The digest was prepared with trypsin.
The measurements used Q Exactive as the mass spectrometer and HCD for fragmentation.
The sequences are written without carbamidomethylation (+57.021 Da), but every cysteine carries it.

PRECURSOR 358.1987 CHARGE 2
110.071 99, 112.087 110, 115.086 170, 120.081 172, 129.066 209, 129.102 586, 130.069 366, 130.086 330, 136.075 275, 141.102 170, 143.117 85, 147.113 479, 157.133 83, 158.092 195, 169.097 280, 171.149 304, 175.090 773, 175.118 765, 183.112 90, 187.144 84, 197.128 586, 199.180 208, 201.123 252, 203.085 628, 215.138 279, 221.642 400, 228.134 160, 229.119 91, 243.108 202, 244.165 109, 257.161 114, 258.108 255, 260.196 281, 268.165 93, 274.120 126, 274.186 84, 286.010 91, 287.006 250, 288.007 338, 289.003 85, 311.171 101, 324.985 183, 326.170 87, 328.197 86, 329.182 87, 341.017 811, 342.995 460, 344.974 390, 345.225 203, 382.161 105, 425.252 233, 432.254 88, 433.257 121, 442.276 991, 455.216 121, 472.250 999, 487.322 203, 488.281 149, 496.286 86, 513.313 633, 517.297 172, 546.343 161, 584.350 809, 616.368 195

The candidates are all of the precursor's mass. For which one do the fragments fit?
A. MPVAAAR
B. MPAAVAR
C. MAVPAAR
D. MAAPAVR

Best fit: D
Matched b and y ions: 2 for A, 3 for B, 5 for C and 10 for D.

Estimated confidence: near certain
Peak identities: 112.087 [Imm-R-NH3] | 158.092 [y1-NH3] | 175.090 [a2] | 175.118 [y1] | 203.085 [b2] | 221.642 [y4++] | 257.161 [y5++] | 268.165 [int(PAV)] | 274.120 [b3] | 274.186 [y2] | 311.171 [int(AAPA)] | 328.197 [y3-NH3] | 345.225 [y3] | 425.252 [y4-NH3] | 442.276 [y4] | 496.286 [y5-NH3] | 513.313 [y5] | 584.350 [y6]